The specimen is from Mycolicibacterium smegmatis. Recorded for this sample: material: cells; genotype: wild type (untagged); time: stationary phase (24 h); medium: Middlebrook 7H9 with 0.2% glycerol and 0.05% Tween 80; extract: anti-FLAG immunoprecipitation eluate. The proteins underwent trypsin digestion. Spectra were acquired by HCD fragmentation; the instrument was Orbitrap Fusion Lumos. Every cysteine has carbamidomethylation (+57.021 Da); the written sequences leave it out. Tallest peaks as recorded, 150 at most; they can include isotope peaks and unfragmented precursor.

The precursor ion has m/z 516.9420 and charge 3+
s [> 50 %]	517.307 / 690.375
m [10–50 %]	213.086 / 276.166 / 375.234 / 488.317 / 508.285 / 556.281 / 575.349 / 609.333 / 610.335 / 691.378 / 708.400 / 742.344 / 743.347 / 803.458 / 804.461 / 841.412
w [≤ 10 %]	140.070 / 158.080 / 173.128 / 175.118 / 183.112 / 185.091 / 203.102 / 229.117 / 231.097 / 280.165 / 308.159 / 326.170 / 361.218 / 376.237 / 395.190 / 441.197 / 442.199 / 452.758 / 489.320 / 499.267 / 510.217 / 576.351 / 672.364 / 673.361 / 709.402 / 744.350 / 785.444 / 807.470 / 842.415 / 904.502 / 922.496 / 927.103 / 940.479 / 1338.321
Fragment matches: 175.118 (y1), 361.218 (y3), 508.285 (y4), 609.333 (y5), 708.400 (y6), 807.470 (y7), 922.496 (y8), 556.281 (b5), 742.344 (b7), 841.412 (b8), 940.479 (b9), 610.335 (y5 iso1), 709.402 (y6 iso1), 743.347 (b7 iso1), 744.350 (b7 iso2), 842.415 (b8 iso1)
First choice: RIGNDADVVTFVSR, very high
Formula: C66H109N21O22 | Error: -0.9 ppm | Share of listed intensity explained: 32% | Bond coverage: 8 of 13 | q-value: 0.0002 | Protein match: GDP-mannose-dependent alpha-(1-6)-phosphatidylinositol monomannoside mannosyltransferase (pimB, A0R043) | Position in protein: 132-145 | Taxon: Mycolicibacterium smegmatis | Order not fixed by the main ion series: R1-D5, V12-S13